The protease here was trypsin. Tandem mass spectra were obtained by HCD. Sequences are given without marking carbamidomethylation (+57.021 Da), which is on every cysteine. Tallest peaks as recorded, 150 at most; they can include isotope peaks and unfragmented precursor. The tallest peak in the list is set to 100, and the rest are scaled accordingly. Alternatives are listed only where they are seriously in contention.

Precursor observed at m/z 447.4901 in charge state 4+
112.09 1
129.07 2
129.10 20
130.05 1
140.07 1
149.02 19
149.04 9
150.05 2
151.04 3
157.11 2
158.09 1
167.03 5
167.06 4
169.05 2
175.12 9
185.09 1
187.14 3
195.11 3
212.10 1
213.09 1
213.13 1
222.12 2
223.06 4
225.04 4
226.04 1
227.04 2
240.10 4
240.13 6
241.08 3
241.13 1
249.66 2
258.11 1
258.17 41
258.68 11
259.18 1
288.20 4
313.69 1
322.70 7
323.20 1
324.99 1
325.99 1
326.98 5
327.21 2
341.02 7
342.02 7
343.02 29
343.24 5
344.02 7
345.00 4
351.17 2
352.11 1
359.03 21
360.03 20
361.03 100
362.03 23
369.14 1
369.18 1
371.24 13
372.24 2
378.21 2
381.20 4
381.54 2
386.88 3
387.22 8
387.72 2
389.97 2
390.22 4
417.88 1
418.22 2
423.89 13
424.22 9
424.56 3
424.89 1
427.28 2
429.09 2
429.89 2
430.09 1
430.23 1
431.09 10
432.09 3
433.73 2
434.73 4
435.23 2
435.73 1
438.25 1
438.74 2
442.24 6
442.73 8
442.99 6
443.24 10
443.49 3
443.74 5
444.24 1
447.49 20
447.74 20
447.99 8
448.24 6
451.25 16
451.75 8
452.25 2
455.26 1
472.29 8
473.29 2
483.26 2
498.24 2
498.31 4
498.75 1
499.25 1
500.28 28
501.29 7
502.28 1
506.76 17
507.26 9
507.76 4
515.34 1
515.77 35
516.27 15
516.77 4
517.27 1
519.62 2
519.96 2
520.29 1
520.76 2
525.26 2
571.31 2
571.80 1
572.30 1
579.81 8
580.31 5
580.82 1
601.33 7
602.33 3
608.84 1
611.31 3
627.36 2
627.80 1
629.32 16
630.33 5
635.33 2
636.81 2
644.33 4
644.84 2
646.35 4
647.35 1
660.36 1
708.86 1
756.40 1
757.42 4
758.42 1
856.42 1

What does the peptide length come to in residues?
Number of residues: 14.

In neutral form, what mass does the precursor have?
1785.931 Da, which is the difference m/z − 1.00728 multiplied by 4.

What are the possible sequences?
#1 RTLEEKEQEEARLR (very strong)

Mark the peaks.
Imm-R-NH3 112.09
y1-H2O 157.11
y1-NH3 158.09
y1 175.12
internal-EQ-H2O 240.10
b2-NH3 241.13
y4-NH3++ 249.66
internal-EQ 258.11
y4++ 258.17
y4++ isotope 258.68
y4++ 2nd isotope 259.18
y2 288.20
y5-H2O++ 313.69
y5++ 322.70
y5++ isotope 323.20
a3 343.24
b3 371.24
b3 isotope 372.24
y6-H2O++ 378.21
y9+++ 386.88
y6++ 387.22
y6++ isotope 387.72
y3-NH3 427.28
y10+++ 429.89
y10+++ isotope 430.23
b7-H2O++ 434.73
b7-H2O++ isotope 435.23
b7-H2O++ 2nd isotope 435.73
y7-H2O++ 442.24
y7-NH3++ 442.73
precursor-H2O++++ 442.99
precursor-NH3++++ 443.24
precursor-NH3++++ isotope 443.49
precursor++++ 447.49
precursor++++ isotope 447.74
precursor++++ 2nd isotope 447.99
precursor++++ 3rd isotope 448.24
y7++ 451.25
y7++ isotope 451.75
y7++ 2nd isotope 452.25
a4 472.29
a4 isotope 473.29
b4-NH3 483.26
y4-NH3 498.31
b4 500.28
b4 isotope 501.29
y8-H2O++ 506.76
y8-H2O++ isotope 507.26
y8-H2O++ 2nd isotope 507.76
y4 515.34
y8++ 515.77
y8++ isotope 516.27
y8++ 2nd isotope 516.77
y8++ 3rd isotope 517.27
y9-NH3++ 571.31
y9++ 579.81
y9++ isotope 580.31
y9++ 2nd isotope 580.82
a5 601.33
a5 isotope 602.33
b5-H2O 611.31
y5-NH3 627.36
b10-H2O++ 627.80
b5 629.32
b5 isotope 630.33
y10-H2O++ 635.33
b10++ 636.81
y10++ 644.33
y10++ isotope 644.84
y11++ 708.86
y6-NH3 756.40
b6 757.42
b6 isotope 758.42

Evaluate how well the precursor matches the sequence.
Theory gives m/z 447.4906; the error is then -1.1 ppm.